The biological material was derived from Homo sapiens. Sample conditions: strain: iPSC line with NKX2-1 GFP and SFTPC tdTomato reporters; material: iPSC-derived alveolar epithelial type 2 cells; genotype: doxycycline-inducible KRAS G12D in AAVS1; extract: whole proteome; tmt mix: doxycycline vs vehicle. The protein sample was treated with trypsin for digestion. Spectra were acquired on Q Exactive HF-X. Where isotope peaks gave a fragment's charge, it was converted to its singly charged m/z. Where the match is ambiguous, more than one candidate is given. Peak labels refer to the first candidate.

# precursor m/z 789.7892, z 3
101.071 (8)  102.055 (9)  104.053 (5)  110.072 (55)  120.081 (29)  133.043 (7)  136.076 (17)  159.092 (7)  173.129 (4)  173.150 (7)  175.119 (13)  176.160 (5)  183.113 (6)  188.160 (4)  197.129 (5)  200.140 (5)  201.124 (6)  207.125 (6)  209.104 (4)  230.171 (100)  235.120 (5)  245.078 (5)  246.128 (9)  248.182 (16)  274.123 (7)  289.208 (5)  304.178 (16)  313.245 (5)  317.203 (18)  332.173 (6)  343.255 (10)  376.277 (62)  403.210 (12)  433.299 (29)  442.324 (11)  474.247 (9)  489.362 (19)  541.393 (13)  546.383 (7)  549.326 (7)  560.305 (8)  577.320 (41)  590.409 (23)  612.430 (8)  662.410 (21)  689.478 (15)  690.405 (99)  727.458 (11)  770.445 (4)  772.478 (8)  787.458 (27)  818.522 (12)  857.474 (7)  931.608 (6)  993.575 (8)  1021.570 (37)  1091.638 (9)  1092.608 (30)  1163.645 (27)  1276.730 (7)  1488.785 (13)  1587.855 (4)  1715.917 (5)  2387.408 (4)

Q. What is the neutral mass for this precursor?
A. 2366.346 Da, the result of (m/z minus 1.00728) times 3.

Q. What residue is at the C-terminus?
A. K (lysine).

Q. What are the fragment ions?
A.
y1	376.28
y2	489.36
y3	590.41
y4	689.48
y5	818.52
y6	931.61
y7	1091.64
b1	317.20
b3	577.32
b4	690.41
b5	787.46
b7	1021.57
b8	1092.61
b9	1163.65
b10	1276.73
a1	289.21
a3	549.33
a4	662.41
a7	993.58
VT-CO internal	173.13
VT-H2O internal	183.11
VT internal	201.12
PH-CO internal	207.13
HA internal	209.10
PH internal	235.12
LC[Carbamidomethyl]-CO internal	246.13
LC[Carbamidomethyl] internal	274.12
PPH internal	332.17
PPHA internal	403.21
PPHAA internal	474.25
imm E	102.06
imm H	110.07
imm C(cam)	133.04
imm Y	136.08
intact tag	230.17

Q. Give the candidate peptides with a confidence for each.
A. [TMT6plex]-SPYIPPHAALC[Carbamidomethyl]LEVTLK[TMT6plex] - 99%

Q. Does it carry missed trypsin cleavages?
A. It has none.